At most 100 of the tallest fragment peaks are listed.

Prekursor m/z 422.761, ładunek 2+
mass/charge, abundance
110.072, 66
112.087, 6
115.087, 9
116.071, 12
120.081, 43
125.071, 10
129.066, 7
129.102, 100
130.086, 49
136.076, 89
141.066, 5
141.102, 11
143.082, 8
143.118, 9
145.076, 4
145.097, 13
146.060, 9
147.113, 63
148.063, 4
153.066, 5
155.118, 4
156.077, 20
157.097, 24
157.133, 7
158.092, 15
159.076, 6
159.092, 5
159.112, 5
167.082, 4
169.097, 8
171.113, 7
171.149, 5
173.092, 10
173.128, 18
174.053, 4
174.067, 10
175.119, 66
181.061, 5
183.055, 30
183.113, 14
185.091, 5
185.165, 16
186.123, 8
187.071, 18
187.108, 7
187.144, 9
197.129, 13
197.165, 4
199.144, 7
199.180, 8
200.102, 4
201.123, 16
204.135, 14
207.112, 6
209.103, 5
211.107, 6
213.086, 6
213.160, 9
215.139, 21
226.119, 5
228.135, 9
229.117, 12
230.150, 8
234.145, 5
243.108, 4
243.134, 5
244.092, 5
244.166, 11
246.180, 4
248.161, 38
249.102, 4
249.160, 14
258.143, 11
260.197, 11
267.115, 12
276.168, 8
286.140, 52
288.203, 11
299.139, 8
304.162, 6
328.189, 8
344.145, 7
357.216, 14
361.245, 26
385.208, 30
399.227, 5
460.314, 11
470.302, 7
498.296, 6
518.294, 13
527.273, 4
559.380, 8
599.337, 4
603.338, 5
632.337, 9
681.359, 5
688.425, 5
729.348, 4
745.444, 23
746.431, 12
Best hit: VGEVVITK
Chance of being right: 99%
Modifications: none | Formula: C38H69N9O12 | Matched intensity: 33% | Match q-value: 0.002 | Precursor neutral mass: 843.507 Da
Explained peaks: [(129.102, "a2"), (147.113, "y1"), (286.140, "b3"), (130.086, "y1-NH3"), (248.161, "y2"), (385.208, "b4"), (361.245, "y3"), (157.097, "b2"), (745.444, "y7"), (357.216, "a4"), (258.143, "a3"), (460.314, "y4"), (328.189, "internal EVV"), (559.380, "y5"), (230.150, "y2-H2O"), (688.425, "y6")]

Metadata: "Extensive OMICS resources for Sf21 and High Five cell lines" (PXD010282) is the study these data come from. Organisms in this study: Spodoptera frugiperda and Trichoplusia ni. Recorded for this sample: strain: Sf21; material: cells; extract: tryptic peptides, high pH reversed-phase prefractionated; method: MaxQuant Andromeda peak list, HCD FTMS. Peptides were produced with trypsin as the protease. Peaks come from MaxQuant's processed lists, in which most multiply charged fragments are given as 1+.